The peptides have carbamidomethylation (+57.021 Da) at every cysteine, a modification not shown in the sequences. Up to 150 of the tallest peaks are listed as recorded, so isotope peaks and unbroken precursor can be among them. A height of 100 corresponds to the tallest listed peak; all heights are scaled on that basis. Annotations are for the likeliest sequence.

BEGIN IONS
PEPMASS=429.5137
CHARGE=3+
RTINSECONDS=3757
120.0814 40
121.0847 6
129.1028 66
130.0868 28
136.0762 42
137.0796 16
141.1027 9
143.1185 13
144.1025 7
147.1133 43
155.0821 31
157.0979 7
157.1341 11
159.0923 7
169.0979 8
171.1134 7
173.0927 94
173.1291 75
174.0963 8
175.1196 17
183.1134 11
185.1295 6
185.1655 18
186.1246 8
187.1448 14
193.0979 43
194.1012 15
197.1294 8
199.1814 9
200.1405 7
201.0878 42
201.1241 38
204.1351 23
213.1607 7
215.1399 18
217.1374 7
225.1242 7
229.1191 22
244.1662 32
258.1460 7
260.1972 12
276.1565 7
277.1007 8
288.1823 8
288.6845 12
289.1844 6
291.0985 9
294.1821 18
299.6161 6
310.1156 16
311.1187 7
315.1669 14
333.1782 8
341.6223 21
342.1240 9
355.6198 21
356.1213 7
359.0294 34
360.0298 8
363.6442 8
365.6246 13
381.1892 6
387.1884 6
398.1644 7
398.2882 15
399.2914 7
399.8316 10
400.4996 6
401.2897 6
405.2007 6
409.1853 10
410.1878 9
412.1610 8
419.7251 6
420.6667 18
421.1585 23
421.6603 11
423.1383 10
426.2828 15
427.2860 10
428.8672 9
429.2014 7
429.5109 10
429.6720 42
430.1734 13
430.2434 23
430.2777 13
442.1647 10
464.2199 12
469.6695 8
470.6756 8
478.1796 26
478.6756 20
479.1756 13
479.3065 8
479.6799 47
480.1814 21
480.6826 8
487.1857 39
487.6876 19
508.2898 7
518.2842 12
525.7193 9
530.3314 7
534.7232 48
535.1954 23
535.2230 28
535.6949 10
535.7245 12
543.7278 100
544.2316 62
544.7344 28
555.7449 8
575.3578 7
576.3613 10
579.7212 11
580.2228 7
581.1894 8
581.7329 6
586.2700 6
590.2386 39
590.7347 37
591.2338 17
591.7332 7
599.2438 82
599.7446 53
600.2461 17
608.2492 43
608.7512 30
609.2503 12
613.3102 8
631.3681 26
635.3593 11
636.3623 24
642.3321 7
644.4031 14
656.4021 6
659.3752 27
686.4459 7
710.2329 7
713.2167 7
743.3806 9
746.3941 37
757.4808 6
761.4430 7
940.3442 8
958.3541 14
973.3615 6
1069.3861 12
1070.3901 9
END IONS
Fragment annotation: 147.1133: y1+ | 204.1351: y2+ | 333.1782: y3+ | 464.2199: y4+ | 973.3615: y8+ | 487.1857: y8++ | 543.7278: y9++ | 608.2492: y10++ | 201.0878: b2+ | 581.1894: b5+ | 710.2329: b6+ | 129.1028: y1-H2O+ | 130.0868: y1-NH3+ | 186.1246: y2-H2O+ | 315.1669: y3-H2O+ | 478.1796: y8-H2O++ | 534.7232: y9-H2O++ | 599.2438: y10-H2O++ | 173.0927: a2+ | 174.0963: a2+ isotope | 487.6876: y8++ isotope | 535.2230: y9-H2O++ isotope | 535.7245: y9-H2O++ 2nd isotope | 544.2316: y9++ isotope | 544.7344: y9++ 2nd isotope | 599.7446: y10-H2O++ isotope | 600.2461: y10-H2O++ 2nd isotope | 608.7512: y10++ isotope | 609.2503: y10++ 2nd isotope
Rank 1: AELDNELMEGK with a calcium ion in place of two protons (+37.947 Da) (unlocalised)
ID confidence: 90%
Measured neutral mass: 1285.519 Da

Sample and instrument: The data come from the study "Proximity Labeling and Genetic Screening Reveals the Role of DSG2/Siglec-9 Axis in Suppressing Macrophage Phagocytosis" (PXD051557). Derived from Homo sapiens. Enzyme: trypsin. Data were collected with HCD fragmentation on Q Exactive.